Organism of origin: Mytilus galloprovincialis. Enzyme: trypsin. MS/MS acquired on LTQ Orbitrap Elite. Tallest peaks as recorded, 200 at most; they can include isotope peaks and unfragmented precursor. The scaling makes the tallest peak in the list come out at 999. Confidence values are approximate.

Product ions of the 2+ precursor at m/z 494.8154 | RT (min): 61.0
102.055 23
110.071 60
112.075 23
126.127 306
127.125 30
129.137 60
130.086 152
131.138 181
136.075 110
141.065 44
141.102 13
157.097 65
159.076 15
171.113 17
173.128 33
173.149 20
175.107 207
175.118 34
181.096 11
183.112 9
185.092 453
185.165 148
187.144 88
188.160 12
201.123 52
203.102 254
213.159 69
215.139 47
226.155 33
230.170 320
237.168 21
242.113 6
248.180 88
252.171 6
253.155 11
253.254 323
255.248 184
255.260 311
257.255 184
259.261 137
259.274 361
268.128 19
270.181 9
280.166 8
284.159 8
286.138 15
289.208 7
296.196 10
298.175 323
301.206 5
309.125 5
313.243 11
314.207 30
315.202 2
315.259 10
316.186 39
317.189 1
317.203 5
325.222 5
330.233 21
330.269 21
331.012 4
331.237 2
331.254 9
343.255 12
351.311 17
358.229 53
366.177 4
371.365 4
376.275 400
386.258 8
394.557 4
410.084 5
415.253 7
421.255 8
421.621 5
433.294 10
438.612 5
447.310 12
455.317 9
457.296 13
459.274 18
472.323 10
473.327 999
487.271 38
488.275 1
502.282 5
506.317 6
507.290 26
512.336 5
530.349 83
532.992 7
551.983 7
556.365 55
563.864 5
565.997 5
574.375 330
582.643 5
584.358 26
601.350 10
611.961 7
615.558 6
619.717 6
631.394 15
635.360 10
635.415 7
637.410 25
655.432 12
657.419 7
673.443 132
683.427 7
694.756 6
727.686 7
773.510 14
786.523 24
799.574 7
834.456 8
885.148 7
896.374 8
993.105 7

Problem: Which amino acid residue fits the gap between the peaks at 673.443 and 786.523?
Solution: The observed gap, 113.080, agrees with the residue mass of leucine or isoleucine (L/I), 113.084.

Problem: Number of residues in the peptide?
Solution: 7 residues in total.

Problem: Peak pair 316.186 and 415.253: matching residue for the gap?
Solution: Peak-to-peak difference 99.067; matches valine (V), residue mass 99.068.

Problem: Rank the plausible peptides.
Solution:
- TTLVTPK(+229.16) - very strong, 98%

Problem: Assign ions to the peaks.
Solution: y1 (376.275) | y2 (473.327) | y3 (574.375) | y4 (673.443) | y5 (786.523) | b2 (203.102) | b3 (316.186) | b4 (415.253) | y2-H2O (455.317) | y3-H2O (556.365) | y4-H2O (655.432) | b2-H2O (185.092) | b3-H2O (298.175) | a2 (175.107) | int VT-CO (173.128) | int VT-H2O (183.112) | int LV-CO (185.165) | int TL-CO (187.144) | int VT (201.123) | int LV (213.159) | int TL (215.139) | int TLV-H2O (296.196) | int TLV (314.207) | cleaved tag (230.170) | reporter (126.127) | reporter (127.125) | reporter (129.137) | reporter (131.138) | b3 13C (317.189)

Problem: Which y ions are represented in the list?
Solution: y1, y2, y3, y4 and y5.

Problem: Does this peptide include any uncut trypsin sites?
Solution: Zero.